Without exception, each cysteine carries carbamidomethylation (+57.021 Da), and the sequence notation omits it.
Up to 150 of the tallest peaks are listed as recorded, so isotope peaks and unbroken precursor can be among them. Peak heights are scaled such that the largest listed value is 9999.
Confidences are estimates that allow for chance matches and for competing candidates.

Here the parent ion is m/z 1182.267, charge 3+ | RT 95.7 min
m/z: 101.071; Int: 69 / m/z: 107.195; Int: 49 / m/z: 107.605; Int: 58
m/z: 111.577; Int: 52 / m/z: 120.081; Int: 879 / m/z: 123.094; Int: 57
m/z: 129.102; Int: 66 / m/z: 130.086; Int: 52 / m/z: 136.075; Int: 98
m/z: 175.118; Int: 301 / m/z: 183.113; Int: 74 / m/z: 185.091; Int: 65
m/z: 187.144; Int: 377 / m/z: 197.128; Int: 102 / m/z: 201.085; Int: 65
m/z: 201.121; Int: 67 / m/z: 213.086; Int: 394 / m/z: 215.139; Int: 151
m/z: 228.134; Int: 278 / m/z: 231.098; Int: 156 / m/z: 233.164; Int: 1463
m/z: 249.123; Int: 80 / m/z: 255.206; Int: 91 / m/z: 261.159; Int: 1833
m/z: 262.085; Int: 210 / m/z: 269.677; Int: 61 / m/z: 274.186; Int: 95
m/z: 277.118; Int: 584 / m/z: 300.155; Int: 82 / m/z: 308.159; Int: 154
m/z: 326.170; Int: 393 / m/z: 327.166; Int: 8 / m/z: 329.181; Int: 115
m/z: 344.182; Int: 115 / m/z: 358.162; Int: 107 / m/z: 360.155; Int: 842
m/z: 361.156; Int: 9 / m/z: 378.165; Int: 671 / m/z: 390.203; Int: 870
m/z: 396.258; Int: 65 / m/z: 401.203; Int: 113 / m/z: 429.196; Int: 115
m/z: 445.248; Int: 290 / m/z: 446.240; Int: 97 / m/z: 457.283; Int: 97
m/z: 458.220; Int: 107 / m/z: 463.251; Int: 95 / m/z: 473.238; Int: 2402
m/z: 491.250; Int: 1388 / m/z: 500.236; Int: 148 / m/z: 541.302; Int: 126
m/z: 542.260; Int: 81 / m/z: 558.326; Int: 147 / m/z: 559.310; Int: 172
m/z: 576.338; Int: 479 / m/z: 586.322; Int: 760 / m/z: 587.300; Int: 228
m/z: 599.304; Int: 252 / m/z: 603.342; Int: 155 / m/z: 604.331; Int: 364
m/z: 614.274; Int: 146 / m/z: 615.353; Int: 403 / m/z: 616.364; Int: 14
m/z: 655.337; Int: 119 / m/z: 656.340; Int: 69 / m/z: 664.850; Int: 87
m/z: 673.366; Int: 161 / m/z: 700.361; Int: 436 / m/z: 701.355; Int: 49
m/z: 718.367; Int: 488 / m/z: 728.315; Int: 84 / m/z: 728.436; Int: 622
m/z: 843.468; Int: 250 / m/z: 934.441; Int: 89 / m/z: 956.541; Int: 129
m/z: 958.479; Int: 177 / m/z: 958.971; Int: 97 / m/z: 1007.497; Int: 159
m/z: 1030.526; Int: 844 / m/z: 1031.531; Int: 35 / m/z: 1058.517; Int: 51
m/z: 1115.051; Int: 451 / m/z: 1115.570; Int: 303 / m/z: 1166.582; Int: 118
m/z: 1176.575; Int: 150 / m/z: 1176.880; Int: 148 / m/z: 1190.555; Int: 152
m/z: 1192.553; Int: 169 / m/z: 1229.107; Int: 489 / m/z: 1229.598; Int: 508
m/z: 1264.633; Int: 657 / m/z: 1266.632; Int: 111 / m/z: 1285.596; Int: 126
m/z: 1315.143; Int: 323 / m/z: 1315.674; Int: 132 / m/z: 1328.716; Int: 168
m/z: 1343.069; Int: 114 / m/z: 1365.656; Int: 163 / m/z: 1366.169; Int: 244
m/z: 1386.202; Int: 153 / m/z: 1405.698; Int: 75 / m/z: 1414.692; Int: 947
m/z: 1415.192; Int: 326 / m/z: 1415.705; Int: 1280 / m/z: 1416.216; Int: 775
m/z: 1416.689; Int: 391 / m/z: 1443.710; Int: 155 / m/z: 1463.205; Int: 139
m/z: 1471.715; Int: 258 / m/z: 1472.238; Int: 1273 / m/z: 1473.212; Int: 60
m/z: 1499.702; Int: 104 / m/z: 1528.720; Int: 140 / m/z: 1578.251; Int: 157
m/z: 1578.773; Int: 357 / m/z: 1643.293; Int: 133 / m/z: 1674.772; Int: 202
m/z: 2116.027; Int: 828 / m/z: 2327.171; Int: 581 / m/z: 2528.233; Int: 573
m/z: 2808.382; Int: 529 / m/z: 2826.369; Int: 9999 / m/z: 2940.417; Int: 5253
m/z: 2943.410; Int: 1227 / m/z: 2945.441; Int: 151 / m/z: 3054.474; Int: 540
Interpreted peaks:
ion	m/z
y1 +R	175.12
y4 +QAA	445.25
y6 +AV	615.35
y7 +I	728.44
y8 +D	843.47
y9 +I	956.54
y12 +KED	1328.72
y12++	664.85
y13 +D	1443.71
y15 +CA	1674.77
y17++ +IQ	958.48
y19 +AE	2116.03
y19++	1058.52
y20++ +I	1115.05
y22++ +EV	1229.11
y23 +A	2528.23
y23++	1264.63
y24++ +T	1315.14
y25++ +T	1365.66
y28 +INP	3054.47
b2 +IF	261.16
b3 +E	390.20
b4 +T	491.25
b5 +I	604.33
b6 +N	718.37
y26-NH3++	1405.70
b4-H2O	473.24
b5-H2O	586.32
b6-H2O	700.36
b6-NH3	701.36
b21-H2O	2327.17
a2	233.16
a4	463.25
a5	576.34
parent-NH3+++	1176.58
int(PTT)	300.16
int(ETI-H2O)	326.17
int(TIN)	329.18
int(ETI)	344.18
int(EDI)	358.16
int(FET-H2O)	360.16
int(FET)	378.17
int(TAEV)	401.20
int(ETIN)	458.22
int(PTTAE)	500.24
int(PTTAEV)	599.30
immonium Q	101.07
immonium F	120.08
int(FET-H2O) 13C	361.16
y25++ 13C	1366.17
First choice: IFETINPTTAEVIAEIQCADKEDIDIAVQAAR, very high, 99%
Molecular formula: C153H250N40O54S; Intensity explained: 41%; Bonds covered: 21 of 31; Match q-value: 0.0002; Observed mass: 3543.779 Da

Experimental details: The sample was prepared from Drosophila melanogaster. Proteins were subjected to digestion with trypsin. MS/MS acquired on Q Exactive.